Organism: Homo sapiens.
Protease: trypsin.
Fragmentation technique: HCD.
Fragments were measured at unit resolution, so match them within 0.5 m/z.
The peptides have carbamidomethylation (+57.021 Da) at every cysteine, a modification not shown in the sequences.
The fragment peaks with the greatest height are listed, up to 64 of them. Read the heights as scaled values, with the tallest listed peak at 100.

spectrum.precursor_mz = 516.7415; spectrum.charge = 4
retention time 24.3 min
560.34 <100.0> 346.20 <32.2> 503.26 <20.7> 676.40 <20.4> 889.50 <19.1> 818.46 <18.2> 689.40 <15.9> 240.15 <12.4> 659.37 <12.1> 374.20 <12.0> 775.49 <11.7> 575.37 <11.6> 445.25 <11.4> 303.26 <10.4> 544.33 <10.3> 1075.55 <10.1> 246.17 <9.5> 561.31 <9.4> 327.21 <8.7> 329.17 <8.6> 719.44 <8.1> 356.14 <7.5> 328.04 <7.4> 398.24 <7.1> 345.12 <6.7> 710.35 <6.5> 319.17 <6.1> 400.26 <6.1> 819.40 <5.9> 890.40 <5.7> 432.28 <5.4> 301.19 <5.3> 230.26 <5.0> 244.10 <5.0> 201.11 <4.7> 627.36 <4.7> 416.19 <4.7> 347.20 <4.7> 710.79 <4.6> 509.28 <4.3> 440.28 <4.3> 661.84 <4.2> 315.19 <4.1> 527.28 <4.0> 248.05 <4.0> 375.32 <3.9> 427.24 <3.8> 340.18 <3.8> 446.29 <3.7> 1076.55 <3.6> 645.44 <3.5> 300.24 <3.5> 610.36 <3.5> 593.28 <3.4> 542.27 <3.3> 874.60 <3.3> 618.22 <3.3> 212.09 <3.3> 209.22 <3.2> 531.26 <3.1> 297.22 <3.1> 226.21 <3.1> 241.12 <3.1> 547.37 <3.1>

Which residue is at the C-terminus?
Arginine, symbol R.

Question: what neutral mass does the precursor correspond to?
2062.937 Da [(m/z − 1.00728) × 4].

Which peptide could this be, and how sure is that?
DKATQTPSCWAEEGAEKR
Certainty: near certain

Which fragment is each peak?
226.21 (b2-H2O); 244.10 (b2); 297.22 (b3-H2O); 303.26 (y2); 315.19 (b3); 398.24 (b4-H2O); 416.19 (b4); 432.28 (y3); 445.25 (y8++); 503.26 (y4); 527.28 (b5-NH3); 544.33 (b5); 560.34 (y5); 561.31 (y5 13C); 618.22 (y10++); 627.36 (b6-H2O); 645.44 (b6); 661.84 (y11++); 689.40 (y6); 710.35 (y12++); 818.46 (y7); 819.40 (y7 13C); 889.50 (y8); 890.40 (y8 13C); 1075.55 (y9); 1076.55 (y9 13C)

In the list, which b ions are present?
b2, b3, b4, b5 and b6.

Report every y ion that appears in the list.
y2, y3, y4, y5, y6, y7, y8, y9, y10, y11 and y12.